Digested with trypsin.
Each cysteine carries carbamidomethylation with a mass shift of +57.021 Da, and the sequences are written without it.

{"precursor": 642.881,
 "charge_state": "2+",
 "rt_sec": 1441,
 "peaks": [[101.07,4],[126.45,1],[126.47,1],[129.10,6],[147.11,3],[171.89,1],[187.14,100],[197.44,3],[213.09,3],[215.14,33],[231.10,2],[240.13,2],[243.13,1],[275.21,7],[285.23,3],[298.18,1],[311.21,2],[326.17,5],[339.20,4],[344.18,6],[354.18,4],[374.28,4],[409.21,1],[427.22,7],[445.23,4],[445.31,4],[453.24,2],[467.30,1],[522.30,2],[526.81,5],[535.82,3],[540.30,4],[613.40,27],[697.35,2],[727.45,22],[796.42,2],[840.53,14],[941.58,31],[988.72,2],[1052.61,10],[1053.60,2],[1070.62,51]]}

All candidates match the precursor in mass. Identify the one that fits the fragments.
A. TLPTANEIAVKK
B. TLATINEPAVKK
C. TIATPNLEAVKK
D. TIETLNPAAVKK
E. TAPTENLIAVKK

Answer: D

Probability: 99%
Explained peaks:
147.11  y1
275.21  y2
374.28  y3
445.31  y4
613.40  y6
727.45  y7
840.53  y8
941.58  y9
1070.62  y10
535.82  y10++
215.14  b2
344.18  b3
445.23  b4
129.10  y1-H2O
1052.61  y10-H2O
1053.60  y10-NH3
526.81  y10-H2O++
326.17  b3-H2O
427.22  b4-H2O
540.30  b5-H2O
187.14  a2
213.09  internal-ET-H2O
231.10  internal-ET
240.13  internal-PAA
243.13  internal-IE
339.20  internal-PAAV
354.18  internal-NPAA
467.30  internal-PAAVK